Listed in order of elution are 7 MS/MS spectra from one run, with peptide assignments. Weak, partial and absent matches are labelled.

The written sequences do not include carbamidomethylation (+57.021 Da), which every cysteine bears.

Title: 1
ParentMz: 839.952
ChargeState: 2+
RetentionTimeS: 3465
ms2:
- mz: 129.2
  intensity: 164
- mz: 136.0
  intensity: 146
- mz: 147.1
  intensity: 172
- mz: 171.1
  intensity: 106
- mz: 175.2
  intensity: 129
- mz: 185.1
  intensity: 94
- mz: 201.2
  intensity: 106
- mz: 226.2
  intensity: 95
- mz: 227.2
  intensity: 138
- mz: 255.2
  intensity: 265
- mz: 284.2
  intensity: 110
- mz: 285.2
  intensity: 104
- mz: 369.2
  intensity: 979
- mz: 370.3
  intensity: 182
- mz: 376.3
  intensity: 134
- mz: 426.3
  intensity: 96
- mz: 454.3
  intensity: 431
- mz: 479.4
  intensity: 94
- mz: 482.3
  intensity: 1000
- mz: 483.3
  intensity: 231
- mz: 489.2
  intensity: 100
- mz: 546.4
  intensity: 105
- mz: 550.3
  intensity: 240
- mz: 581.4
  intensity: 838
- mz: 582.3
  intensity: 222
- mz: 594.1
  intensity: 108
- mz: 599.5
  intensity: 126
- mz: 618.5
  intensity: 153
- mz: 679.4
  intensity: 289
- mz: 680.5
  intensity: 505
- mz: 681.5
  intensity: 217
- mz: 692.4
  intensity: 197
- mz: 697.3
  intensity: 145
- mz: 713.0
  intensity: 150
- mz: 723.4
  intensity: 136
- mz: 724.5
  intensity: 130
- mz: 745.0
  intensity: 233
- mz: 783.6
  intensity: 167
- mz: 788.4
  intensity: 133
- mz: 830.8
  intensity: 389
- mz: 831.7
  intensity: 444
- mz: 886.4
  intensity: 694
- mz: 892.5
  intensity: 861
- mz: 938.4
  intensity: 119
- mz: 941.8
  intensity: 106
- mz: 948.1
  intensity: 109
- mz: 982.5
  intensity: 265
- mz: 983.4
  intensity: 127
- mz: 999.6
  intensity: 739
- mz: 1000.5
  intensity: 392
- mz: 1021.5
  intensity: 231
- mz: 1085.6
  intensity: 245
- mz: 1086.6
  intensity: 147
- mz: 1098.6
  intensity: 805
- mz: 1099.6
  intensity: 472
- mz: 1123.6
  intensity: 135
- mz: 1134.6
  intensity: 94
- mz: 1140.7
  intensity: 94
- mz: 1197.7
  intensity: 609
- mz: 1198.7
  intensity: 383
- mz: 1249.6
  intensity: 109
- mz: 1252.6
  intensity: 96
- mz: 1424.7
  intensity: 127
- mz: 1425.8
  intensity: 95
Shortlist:
- [Delta:H(2)C(2)]-VENIVVIGHSACGGIK [90%]
Intensity explained: 65%
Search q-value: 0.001
Fragment annotation: y1-H2O 129.2 | y1 147.1 | a2 227.2 | b2 255.2 | b3 369.2 | b3 M+1 370.3 | a4 454.3 | b4 482.3 | b4 M+1 483.3 | b5 581.4 | b5 M+1 582.3 | y12²⁺ 599.5 | b6 680.5 | b6 M+1 681.5 | y7 692.4 | y14²⁺ 713.0 | parent-H2O²⁺ 830.8 | y9 886.4 | y10-NH3 982.5 | y10-NH3 M+1 983.4 | y10 999.6 | y10 M+1 1000.5 | y11 1098.6 | y11 M+1 1099.6 | y12 1197.7 | y12 M+1 1198.7 | y14 1424.7 | y14 M+1 1425.8

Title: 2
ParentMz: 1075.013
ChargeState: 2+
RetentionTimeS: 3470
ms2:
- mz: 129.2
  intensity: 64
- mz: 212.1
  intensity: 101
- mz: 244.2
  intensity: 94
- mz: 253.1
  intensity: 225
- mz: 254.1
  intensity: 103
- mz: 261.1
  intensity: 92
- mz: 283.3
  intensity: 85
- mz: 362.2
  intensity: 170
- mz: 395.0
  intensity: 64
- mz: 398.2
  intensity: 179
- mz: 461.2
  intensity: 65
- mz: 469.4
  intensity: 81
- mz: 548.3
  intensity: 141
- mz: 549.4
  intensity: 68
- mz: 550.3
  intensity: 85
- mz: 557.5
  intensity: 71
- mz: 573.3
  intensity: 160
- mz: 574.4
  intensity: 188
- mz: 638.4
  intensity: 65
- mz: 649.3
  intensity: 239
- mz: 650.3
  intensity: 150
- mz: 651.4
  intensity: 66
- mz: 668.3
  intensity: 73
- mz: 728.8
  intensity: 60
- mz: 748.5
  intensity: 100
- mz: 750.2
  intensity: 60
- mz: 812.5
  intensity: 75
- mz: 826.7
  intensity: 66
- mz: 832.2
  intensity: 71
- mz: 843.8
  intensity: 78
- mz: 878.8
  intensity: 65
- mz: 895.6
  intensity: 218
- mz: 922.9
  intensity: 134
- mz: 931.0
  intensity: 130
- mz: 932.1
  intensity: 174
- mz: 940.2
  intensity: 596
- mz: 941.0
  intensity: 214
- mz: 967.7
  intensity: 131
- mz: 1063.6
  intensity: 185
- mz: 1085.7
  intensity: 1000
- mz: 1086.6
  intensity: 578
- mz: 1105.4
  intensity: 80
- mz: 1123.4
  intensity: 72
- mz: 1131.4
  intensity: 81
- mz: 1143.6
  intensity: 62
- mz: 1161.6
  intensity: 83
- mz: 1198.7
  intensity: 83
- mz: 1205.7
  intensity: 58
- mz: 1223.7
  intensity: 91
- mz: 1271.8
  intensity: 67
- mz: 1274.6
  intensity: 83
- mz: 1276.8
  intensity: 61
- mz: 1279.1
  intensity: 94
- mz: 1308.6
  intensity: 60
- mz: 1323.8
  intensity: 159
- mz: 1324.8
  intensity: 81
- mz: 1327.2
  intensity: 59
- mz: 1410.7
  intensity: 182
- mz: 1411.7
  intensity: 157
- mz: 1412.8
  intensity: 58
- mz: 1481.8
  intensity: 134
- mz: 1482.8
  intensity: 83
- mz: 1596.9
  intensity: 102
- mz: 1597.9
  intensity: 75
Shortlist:
- [Acetyl]-NNPNADASTQQAFVTSVTNK [65%]
- other [35%]
Fragment annotation: y2-NH3 244.2 | b2-H2O 253.1 | y2 261.1 | y3 362.2 | y4 461.2 | y5 548.3 | y5 M+1 549.4 | y6 649.3 | b6 668.3 | y7 748.5 | y8 895.6 | y18-H2O²⁺ 931.0 | y18²⁺ 940.2 | y11-NH3 1205.7 | y12 1323.8 | y12 M+1 1324.8 | y13 1410.7 | y13 M+1 1411.7 | y14 1481.8 | y14 M+1 1482.8 | y15 1596.9 | y15 M+1 1597.9

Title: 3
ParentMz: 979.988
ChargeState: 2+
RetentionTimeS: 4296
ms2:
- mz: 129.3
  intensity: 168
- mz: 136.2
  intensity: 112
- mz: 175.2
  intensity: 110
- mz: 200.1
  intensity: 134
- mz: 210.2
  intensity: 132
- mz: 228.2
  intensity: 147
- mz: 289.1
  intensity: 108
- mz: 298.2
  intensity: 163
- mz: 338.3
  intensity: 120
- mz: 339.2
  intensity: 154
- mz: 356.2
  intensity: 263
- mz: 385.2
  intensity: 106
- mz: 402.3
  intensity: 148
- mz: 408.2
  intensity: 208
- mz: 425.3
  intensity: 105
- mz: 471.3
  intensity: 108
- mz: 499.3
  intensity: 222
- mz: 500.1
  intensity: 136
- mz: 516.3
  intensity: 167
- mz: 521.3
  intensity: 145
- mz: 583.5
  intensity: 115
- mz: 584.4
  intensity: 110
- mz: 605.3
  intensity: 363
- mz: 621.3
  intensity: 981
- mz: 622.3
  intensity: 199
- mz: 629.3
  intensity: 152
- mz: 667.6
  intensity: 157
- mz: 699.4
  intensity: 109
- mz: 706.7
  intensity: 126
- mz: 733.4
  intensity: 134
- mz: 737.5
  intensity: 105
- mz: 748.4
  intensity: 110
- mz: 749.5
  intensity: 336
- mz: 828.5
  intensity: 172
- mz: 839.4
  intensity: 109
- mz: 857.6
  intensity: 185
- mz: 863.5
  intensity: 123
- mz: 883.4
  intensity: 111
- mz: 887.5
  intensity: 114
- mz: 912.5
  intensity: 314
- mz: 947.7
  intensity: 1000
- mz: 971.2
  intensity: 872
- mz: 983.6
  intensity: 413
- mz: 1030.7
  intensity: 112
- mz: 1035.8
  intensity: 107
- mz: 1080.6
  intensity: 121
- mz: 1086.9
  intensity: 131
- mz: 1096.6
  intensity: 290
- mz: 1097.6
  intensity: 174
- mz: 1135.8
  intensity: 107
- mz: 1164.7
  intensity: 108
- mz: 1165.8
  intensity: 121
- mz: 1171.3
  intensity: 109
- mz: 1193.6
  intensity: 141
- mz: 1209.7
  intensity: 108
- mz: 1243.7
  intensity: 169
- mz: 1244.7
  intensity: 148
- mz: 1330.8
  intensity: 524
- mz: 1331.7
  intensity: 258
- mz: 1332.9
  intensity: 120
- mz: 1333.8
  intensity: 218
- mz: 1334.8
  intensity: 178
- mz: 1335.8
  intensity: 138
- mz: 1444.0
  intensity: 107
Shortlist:
- QVQCISFIAYKP[Oxidation]PSFTG [35%]
- QVQCISFIAYKPP[Oxidation]SFTG [35%]
- other [30%]
Fragment annotation (top candidate): Imm-Y 136.2 | a2 200.1 | b2-H2O 210.2 | b2 228.2 | b3-H2O 338.3 | b3-NH3 339.2 | b3 356.2 | b4-NH3 499.3 | b4 516.3 | y6 621.3 | y6 M+1 622.3 | b5 629.3 | b6-NH3 699.4 | y7 749.5 | b7 863.5 | y8 912.5 | parent-H2O²⁺ 971.2 | y9 983.6 | y10 1096.6 | y10 M+1 1097.6 | b10-NH3 1193.6 | y11 1243.7 | y11 M+1 1244.7 | y12 1330.8 | y12 M+1 1331.7

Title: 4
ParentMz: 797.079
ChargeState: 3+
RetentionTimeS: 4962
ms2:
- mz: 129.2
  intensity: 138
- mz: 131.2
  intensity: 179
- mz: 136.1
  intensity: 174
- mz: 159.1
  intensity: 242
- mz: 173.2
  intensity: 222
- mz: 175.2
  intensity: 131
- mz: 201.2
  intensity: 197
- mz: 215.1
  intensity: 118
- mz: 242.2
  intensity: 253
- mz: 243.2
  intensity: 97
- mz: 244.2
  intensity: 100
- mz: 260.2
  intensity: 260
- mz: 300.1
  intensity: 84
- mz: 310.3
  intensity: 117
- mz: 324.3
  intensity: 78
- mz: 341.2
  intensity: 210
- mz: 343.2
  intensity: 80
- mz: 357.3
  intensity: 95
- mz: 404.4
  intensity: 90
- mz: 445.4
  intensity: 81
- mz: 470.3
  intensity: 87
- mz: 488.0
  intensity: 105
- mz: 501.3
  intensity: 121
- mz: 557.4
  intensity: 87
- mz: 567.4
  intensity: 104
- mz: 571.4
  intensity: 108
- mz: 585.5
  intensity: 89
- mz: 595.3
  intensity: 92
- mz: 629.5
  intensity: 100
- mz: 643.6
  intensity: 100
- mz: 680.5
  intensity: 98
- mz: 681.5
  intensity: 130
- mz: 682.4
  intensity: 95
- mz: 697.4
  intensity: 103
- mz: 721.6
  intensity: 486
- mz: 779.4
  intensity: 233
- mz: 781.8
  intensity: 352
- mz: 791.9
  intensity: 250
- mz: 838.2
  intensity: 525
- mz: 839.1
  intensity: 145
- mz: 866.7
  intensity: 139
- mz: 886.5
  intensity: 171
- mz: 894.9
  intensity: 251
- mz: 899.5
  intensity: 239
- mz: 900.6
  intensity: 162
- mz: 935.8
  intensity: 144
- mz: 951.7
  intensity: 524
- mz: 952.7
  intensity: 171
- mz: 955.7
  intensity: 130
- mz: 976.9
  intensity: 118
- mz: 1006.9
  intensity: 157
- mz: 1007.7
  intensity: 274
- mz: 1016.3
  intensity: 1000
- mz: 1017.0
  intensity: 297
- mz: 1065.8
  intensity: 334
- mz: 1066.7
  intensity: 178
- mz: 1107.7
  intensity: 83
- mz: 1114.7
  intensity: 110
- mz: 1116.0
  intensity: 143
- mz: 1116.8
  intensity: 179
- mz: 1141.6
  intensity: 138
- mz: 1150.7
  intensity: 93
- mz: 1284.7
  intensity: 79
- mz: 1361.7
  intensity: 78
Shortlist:
- SATVENLIEAGYHSW[Oxidation]SNLLLR [60%]
- SATVENLIEAGYH[Oxidation]SWSNLLLR [10%]
- other [30%]
Fragment annotation (top candidate): Imm-Y 136.1 | b2 159.1 | y1 175.2 | y3²⁺ 201.2 | b3-H2O 242.2 | b3 260.2 | b4-H2O 341.2 | y9²⁺ 571.4 | y11²⁺ 681.5 | y6-H2O or b7-H2O 697.4 | y13²⁺ 781.8 | y14²⁺ or b15²⁺ 838.2 | y15²⁺ 894.9 | y7-H2O 899.5 | y7-H2O M+1 900.6 | y16²⁺ 951.7 | y17²⁺ 1016.3 | y18²⁺ 1065.8 | y19²⁺ 1116.0 | y9 1141.6 | y11 1361.7

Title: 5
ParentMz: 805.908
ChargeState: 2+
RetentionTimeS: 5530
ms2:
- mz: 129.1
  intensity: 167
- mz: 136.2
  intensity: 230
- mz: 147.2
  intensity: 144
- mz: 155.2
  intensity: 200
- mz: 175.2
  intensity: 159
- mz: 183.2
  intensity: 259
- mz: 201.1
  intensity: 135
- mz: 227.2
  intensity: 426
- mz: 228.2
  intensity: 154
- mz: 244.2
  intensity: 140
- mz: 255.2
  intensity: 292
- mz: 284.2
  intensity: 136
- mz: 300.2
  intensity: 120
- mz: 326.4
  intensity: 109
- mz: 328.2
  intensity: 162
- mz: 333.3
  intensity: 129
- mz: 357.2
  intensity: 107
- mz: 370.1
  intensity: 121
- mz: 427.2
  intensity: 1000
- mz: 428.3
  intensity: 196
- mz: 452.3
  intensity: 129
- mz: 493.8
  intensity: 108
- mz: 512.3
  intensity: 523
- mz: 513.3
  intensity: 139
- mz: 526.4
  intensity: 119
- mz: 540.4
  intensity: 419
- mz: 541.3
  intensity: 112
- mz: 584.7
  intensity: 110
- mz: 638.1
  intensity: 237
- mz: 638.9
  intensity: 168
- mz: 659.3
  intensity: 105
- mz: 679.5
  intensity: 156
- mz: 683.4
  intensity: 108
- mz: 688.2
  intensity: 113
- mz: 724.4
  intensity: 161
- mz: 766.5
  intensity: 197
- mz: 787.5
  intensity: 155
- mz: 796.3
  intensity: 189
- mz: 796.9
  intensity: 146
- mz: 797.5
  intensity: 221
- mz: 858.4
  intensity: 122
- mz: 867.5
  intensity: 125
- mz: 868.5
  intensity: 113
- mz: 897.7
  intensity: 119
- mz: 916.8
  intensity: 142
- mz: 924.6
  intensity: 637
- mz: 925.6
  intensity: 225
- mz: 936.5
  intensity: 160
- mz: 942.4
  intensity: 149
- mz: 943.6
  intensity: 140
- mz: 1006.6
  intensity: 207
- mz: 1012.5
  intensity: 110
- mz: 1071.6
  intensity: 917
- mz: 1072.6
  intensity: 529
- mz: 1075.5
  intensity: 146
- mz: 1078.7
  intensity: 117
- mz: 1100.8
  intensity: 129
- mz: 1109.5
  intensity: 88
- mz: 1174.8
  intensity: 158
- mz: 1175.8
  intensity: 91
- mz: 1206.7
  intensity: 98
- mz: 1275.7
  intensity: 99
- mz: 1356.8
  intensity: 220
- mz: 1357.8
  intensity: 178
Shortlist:
- [Delta:H(2)C(2)]-VEDGIFGTSGGIGFTK [85%]
- other [15%]
Intensity explained: 53%
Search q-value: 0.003
Fragment annotation: y1-H2O 129.1 | y1 147.2 | a2 227.2 | b2 255.2 | b3 370.1 | b4 427.2 | b4 M+1 428.3 | y4 452.3 | a5 512.3 | b5 540.4 | b5 M+1 541.3 | a6 659.3 | y7 679.5 | y8 766.5 | parent-H2O²⁺ 796.9 | y9 867.5 | y10 924.6 | y10 M+1 925.6 | y11 1071.6 | y11 M+1 1072.6 | y14 1356.8 | y14 M+1 1357.8

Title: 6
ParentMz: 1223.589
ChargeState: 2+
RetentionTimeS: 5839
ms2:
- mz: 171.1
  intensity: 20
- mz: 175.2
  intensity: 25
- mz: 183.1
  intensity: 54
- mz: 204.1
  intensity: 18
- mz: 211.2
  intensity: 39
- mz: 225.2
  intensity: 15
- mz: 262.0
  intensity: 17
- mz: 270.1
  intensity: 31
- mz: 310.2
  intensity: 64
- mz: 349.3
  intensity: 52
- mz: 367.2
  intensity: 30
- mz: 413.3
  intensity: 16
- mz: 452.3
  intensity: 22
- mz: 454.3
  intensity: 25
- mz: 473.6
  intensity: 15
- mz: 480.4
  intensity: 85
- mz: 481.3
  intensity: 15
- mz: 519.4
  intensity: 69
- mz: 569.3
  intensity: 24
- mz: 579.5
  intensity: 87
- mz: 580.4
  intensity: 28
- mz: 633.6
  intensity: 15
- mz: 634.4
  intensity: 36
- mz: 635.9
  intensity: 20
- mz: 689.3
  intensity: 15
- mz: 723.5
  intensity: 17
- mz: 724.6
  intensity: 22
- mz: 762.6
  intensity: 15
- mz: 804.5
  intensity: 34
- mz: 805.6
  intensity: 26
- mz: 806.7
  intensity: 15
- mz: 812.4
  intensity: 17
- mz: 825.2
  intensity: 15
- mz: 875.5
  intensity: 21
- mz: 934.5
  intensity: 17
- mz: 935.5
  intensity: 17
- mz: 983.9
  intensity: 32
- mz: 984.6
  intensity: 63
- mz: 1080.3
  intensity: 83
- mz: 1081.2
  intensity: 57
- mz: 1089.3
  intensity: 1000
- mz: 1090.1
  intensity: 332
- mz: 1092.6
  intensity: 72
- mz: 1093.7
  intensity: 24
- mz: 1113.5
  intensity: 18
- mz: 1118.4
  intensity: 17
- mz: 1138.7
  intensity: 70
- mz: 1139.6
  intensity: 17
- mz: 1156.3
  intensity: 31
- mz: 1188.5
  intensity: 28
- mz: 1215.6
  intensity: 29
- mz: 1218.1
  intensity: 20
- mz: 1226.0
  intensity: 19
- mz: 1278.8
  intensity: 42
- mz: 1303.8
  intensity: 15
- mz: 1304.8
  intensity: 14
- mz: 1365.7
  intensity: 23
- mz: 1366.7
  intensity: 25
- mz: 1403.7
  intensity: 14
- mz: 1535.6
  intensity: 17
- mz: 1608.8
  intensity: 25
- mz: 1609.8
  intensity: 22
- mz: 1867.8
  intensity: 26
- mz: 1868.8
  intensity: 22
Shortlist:
- GLVPLVGSNN[Deamidated]ESWCQGLDGLSSR [55%]
- GLVPLVGSN[Deamidated]NESWCQGLDGLSSR [40%]
Fragment annotation (top candidate): b2 171.1 | y1 175.2 | b3 270.1 | b4 367.2 | a5 452.3 | b5 480.4 | b5 M+1 481.3 | y5 519.4 | b6 579.5 | b6 M+1 580.4 | y6 634.4 | b8 723.5 | y8 804.5 | b10-H2O 934.5 | y20-H2O²⁺ 1080.3 | y20²⁺ 1089.3 | y10 1092.6 | y10 M+1 1093.7 | y21²⁺ 1138.7 | y11 1278.8 | y12 1365.7 | y17 1867.8 | y17 M+1 1868.8

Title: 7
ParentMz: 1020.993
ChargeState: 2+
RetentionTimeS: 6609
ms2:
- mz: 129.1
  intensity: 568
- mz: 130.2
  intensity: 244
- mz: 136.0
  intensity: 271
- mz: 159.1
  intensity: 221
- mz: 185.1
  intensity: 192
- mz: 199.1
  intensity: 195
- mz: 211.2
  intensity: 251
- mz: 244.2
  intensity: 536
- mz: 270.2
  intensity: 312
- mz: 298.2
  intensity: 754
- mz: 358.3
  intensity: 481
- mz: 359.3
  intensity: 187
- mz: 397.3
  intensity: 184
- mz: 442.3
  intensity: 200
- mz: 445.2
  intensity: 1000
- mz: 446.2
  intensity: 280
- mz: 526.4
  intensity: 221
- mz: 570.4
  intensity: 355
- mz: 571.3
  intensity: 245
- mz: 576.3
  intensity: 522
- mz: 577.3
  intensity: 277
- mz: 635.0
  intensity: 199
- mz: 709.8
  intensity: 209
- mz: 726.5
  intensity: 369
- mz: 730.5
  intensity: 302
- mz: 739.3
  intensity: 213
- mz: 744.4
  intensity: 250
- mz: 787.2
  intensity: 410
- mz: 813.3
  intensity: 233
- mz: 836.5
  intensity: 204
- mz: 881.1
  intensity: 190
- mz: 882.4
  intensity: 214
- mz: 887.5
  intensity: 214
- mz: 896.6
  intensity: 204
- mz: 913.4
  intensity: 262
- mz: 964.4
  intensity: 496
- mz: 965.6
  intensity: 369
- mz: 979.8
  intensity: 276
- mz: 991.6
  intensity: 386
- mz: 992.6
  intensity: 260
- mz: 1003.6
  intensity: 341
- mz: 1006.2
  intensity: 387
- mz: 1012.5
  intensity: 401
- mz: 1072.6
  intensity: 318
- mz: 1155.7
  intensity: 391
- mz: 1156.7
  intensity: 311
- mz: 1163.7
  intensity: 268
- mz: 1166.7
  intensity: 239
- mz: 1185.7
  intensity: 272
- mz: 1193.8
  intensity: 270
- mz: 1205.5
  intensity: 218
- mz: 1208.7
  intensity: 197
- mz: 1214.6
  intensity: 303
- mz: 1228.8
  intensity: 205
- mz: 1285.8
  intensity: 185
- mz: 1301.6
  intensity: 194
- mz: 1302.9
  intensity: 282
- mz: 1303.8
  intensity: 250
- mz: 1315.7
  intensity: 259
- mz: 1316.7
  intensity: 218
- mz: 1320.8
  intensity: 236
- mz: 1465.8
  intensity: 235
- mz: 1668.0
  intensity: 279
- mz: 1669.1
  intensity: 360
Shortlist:
- [Delta:H(2)C(2)]-DGVFMYFEDNAGVIVNPK [90%]
Intensity explained: 40%
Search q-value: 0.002
Fragment annotation: y1-H2O 129.1 | Imm-Y 136.0 | b2 199.1 | y2 244.2 | a3 270.2 | b3 298.2 | y3 358.3 | b4 445.2 | b4 M+1 446.2 | y5 570.4 | b5 576.3 | y7 726.5 | b6 739.3 | y11 1155.7 | y11 M+1 1156.7 | y12 1302.9 | y12 M+1 1303.8 | b11 1315.7 | b11 M+1 1316.7 | y13 1465.8

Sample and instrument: The origin of the sample is Arabidopsis thaliana. Conditions of this sample: material: seedlings; time: 10 days old. Peptides were generated by digestion with trypsin. MS instrument: Orbitrap Fusion. Expect fragment mass errors of up to 0.5 m/z.